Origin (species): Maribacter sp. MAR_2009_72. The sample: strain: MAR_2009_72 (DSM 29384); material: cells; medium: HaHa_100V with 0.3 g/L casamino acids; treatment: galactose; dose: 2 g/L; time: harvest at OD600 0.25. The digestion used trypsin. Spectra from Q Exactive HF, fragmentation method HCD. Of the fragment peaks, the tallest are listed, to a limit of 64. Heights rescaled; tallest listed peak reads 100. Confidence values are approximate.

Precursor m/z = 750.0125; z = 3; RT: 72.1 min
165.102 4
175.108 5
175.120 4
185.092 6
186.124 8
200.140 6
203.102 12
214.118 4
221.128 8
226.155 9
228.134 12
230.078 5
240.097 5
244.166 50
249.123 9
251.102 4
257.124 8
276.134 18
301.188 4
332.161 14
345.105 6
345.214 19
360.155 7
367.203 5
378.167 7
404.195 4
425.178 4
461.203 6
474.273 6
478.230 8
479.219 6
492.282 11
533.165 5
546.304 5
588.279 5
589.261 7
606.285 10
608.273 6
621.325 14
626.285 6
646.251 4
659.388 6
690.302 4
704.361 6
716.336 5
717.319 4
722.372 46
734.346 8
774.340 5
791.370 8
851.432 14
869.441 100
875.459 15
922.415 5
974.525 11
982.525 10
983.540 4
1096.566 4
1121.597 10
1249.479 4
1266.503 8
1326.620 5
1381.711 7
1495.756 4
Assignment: TTFQQQGMDN[Deamidated]NIFTEFTPK - very likely, 85%; alternatively TTFQQQGMDNN[Deamidated]IFTEFTPK - long shot, 10%
Too few site-determining ions to place the modification firmly.
Modifications: deamidation on N10
Elemental formula: C99H146N24O34S
Theoretical neutral mass: 2247.0154 Da
Precursor error: +0.1 ppm
Matched intensity: 79%
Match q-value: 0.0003
Assigned peaks (top candidate): a2 at 175.108; b2-H2O at 185.092; int(NI-CO) at 200.140; b2 at 203.102; int(TF-CO) at 221.128; y2-H2O at 226.155; int(NI) at 228.134; int(N[Deamidated]N) at 230.078; y2 at 244.166; int(TF) at 249.123; int(QQ) at 257.124; int(FQ) at 276.134; b3-H2O at 332.161; int(DN[Deamidated]N) at 345.105; y3 at 345.214; int(FTE-H2O) at 360.155; int(FTE) at 378.167; int(FQQ) at 404.195; b4-NH3 at 461.203; y4-H2O at 474.273; b4 at 478.230; y4 at 492.282; b5-H2O at 588.279; b5-NH3 at 589.261; b5 at 606.285; y5 at 621.325; y6-H2O at 704.361; b6-H2O at 716.336; b6-NH3 at 717.319; y6 at 722.372; b6 at 734.346; b7-NH3 at 774.340; b7 at 791.370; y7-H2O at 851.432; y7 at 869.441; b8 at 922.415; y8 at 982.525; y9 at 1096.566; b11-NH3 at 1249.479; b11 at 1266.503; y11 at 1326.620